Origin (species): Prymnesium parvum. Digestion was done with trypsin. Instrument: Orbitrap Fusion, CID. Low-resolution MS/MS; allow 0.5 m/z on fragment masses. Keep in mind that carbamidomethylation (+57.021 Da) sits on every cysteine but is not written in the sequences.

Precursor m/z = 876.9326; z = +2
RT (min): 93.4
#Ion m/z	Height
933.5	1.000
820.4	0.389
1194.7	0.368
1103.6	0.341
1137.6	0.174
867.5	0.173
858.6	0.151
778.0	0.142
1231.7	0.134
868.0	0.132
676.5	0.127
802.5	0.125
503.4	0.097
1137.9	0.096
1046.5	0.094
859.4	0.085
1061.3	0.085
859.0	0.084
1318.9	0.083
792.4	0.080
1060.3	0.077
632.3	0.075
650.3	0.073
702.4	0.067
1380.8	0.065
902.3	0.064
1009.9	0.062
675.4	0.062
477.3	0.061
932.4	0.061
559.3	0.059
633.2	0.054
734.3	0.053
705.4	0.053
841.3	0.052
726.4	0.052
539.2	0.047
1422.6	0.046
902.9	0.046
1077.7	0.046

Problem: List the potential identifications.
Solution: AYAESQGLPMAMTAALK, 99%

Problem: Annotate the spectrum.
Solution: y5 at 503.4; y7 at 705.4; y9 at 933.5; y10 at 1046.5; y11 at 1103.6; y12 at 1231.7; y13 at 1318.9; b6 at 650.3; b8 at 820.4; b14 at 1422.6; b6-18 at 632.3; b8-18 at 802.5; a8 at 792.4; parent-18^2 at 868.0

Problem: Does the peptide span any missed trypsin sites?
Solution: It has none.

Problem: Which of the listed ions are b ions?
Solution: b6, b8 and b14.